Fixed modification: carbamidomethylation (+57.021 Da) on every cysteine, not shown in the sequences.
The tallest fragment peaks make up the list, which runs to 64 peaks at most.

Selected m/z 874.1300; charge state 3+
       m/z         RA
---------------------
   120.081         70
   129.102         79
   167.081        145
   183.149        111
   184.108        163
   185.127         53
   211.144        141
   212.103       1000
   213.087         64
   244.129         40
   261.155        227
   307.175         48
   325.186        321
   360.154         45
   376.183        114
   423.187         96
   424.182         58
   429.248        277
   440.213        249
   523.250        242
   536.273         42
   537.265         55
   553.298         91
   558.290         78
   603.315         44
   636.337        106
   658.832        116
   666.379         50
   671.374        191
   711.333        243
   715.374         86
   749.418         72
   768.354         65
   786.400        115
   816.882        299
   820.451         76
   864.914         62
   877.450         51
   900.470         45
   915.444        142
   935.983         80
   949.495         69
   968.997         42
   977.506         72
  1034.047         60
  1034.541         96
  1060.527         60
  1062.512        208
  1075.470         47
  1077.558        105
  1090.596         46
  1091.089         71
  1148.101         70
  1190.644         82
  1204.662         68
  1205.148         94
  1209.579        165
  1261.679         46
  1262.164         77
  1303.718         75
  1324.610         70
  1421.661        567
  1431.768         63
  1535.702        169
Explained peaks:
261.155,y(2) +NK
376.183,y(3) +D
523.250,y(4) +F
636.337,y(5) +I
749.418,y(6) +L
820.451,y(7) +A
949.495,y(8) +E
1077.558,y(9) +Q
1190.644,y(10) +I
1303.718,y(11) +L
1431.768,y(12) +Q
977.506,y(16)(2+)
1034.047,y(17)(2+) +L
1090.596,y(18)(2+) +L
1148.101,y(19)(2+) +D
1261.679,y(21)(2+) +NL
212.103,b(2) +PN
325.186,b(3) +L
440.213,b(4) +D
553.298,b(5) +L
666.379,b(6) +L
658.832,b(11)(2+)
715.374,b(12)(2+) +L
900.470,b(15)(2+) +IQE
935.983,b(16)(2+) +A
129.102,y(1)-H2O
244.129,y(2)-NH3
1060.527,y(9)-NH3
968.997,y(16)-NH3(2+)
307.175,b(3)-H2O
423.187,b(4)-NH3
536.273,b(5)-NH3
184.108,a(2)
185.127,int(AL)
120.081,immonium F
1034.541,y(17)(2+) isotope
1091.089,y(18)(2+) isotope
Likeliest peptide: PNLDLLEQQHQLIQEALIFDNK with an M+1 precursor
How sure: probable
Chemical formula: C117H187N31O37; Protein match: Alpha-actinin-4 (ACTN4, O43707); Position in protein: 702-723; Organism: Homo sapiens; Measured neutral mass: 2619.368 Da (M+1 peak); Residues whose order the peaks leave open: E7-H10, N21-K22

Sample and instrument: The material is from Homo sapiens. Experimental condition: material: cells; time: 8 h chase. Proteolysis was carried out with trypsin. Fragmentation | HCD.